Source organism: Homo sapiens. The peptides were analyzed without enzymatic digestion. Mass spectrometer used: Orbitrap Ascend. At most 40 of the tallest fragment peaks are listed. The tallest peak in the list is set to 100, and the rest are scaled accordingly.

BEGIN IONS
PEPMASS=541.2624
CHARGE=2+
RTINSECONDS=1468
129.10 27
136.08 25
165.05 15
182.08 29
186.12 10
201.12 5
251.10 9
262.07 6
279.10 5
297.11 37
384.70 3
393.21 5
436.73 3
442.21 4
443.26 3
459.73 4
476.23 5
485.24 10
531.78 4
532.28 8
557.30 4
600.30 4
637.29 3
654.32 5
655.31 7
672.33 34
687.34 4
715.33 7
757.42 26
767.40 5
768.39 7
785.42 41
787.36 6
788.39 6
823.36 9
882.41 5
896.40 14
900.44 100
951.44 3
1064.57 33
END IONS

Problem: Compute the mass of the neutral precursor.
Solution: By the relation M = (m/z − 1.00728) × 2, M is 1080.510 Da.

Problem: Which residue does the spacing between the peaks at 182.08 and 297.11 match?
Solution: The gap is 115.03, which matches aspartate (D), residue mass 115.03.

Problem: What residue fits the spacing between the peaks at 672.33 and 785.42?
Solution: The spacing comes out at 113.09. That corresponds to leucine or isoleucine (L/I), residue mass 113.08.

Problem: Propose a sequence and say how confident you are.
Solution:
  GKKENDIDY, very strong, 99%

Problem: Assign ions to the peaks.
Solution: 900.44 [b8], 785.42 [b7], 297.11 [y2], 672.33 [b6], 182.08 [y1], 757.42 [a7], 136.08 [Imm-Y], 896.40 [y7], 186.12 [b2], 655.31 [b6-NH3], 768.39 [b7-NH3], 393.21 [b7 2+], 279.10 [y2-H2O], 654.32 [b6-H2O], 767.40 [b7-H2O], 442.21 [b8-NH3 2+], 557.30 [b5], 443.26 [b4], 384.70 [b7-NH3 2+]

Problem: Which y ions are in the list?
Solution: y1, y2 and y7.

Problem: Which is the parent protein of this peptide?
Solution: Sorting nexin-10 (SNX10, Q9Y5X0), residues 163 to 171.

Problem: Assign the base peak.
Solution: The peak at m/z 900.44 belongs to b8, i.e. the first 8 residues (GKKENDID), charge 1+.

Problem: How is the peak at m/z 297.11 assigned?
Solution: m/z: 297.11 | Ion: y2 | Description: the last 2 residues (DY), charge 1+